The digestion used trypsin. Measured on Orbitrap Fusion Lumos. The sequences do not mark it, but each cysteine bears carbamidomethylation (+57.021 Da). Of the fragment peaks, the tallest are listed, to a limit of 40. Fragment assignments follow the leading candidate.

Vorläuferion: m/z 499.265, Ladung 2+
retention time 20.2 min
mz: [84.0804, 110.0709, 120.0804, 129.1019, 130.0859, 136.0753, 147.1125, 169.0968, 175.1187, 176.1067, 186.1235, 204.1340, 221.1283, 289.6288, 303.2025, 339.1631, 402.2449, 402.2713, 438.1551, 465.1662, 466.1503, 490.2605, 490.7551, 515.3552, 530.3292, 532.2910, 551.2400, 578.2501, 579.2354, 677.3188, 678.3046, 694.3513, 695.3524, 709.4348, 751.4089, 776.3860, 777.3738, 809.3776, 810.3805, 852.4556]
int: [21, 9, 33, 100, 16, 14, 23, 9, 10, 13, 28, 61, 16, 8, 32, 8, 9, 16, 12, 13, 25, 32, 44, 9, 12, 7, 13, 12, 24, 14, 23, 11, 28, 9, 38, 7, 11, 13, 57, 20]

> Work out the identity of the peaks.
84.0804 (immonium K-17); 110.0709 (immonium H); 129.1019 (y1-18); 130.0859 (y1-17); 147.1125 (y1); 186.1235 (y2-18); 204.1340 (y2); 289.6288 (b5-18^2); 303.2025 (y3); 339.1631 (b6-18^2); 402.2713 (y4); 465.1662 (b4-18); 466.1503 (b4-17); 490.2605 (precursor-18^2); 490.7551 (precursor-17^2); 515.3552 (y5); 578.2501 (b5-18); 579.2354 (b5-17); 677.3188 (b6-18); 678.3046 (b6-17); 709.4348 (y7); 776.3860 (b7-18); 777.3738 (b7-17)

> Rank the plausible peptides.
QCGHIVVGK - very high, 99%